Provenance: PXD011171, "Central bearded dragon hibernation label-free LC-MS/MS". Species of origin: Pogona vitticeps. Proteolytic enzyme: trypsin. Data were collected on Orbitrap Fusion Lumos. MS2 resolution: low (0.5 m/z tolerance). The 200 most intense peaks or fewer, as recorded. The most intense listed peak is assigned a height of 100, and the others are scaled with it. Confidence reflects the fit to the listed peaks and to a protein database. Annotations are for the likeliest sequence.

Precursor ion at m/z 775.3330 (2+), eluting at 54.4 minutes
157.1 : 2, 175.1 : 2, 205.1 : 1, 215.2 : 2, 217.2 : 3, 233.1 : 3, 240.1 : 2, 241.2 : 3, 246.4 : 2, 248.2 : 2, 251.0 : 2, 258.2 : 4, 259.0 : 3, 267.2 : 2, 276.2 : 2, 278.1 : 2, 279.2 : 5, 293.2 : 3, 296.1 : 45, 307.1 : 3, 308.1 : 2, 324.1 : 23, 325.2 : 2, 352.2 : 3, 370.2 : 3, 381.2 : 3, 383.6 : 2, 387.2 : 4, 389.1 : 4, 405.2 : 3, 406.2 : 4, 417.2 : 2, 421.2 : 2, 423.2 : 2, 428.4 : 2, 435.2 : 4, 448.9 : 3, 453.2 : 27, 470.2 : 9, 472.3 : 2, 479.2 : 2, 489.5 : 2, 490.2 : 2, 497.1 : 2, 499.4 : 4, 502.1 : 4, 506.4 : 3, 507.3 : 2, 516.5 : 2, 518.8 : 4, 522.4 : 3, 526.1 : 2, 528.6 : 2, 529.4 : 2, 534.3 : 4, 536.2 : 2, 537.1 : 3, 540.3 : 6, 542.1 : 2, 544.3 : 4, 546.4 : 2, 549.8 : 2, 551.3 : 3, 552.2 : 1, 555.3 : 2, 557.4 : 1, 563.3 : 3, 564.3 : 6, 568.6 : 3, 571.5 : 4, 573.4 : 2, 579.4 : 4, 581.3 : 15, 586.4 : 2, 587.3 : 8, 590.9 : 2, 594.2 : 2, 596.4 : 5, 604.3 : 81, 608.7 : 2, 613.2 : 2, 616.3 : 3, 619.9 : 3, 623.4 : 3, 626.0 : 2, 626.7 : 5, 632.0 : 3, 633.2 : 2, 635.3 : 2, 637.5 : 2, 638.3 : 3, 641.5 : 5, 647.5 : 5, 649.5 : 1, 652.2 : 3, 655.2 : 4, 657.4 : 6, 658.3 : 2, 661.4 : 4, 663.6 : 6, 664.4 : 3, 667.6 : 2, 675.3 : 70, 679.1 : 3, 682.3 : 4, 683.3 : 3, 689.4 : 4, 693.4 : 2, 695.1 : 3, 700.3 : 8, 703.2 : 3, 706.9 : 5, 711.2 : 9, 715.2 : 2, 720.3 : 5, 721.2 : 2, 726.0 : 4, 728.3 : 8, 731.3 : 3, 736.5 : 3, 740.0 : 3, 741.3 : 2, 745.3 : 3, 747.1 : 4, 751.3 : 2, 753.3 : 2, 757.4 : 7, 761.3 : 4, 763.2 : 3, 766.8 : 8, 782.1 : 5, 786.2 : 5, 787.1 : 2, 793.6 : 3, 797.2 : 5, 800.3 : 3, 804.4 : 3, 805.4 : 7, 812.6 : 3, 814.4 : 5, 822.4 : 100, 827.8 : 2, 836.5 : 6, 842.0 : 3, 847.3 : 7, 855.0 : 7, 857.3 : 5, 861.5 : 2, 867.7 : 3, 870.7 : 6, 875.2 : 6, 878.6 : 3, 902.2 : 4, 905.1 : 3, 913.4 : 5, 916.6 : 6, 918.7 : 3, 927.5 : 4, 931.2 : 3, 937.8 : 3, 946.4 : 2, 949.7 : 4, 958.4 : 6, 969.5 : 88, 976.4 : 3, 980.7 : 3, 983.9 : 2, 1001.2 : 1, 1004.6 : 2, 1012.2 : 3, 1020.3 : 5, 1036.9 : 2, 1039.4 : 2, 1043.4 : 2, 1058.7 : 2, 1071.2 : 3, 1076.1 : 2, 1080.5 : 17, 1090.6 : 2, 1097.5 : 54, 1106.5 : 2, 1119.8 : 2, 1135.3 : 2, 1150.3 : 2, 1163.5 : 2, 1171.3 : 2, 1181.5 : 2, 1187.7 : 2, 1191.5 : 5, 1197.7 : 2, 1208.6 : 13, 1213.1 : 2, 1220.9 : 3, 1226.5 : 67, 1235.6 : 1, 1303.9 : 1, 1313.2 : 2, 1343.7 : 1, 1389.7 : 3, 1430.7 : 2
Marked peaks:
y1 175.1
a2 296.1
b2 324.1
y3 406.2
b3-H2O 435.2
b3 453.2
y4-NH3 490.2
b4-H2O 563.3
b4-NH3 564.3
b4 581.3
y5-NH3 587.3
y5 604.3
y6-H2O 657.4
y6 675.3
a5 700.3
b5-NH3 711.2
b5 728.3
y7-H2O 804.4
y7 822.4
b6-H2O 857.3
b7 946.4
y8 969.5
y9-NH3 1080.5
y9 1097.5
y10-H2O 1208.6
y10 1226.5
y11 1389.7
Proposed sequence: C(cam)YEQFFAPTC(cam)AR
Estimated probability: 0.99
Modifications: carbamidomethylation on C1 and carbamidomethylation on C10
Elemental formula: C68H96N18O20S2
Share of listed intensity explained: 56%
Protein: LIM domain-binding protein 3 isoform X1 (LDB3, A0A6J0ULN4)
Location: 669-680
Protein's organism: Pogona vitticeps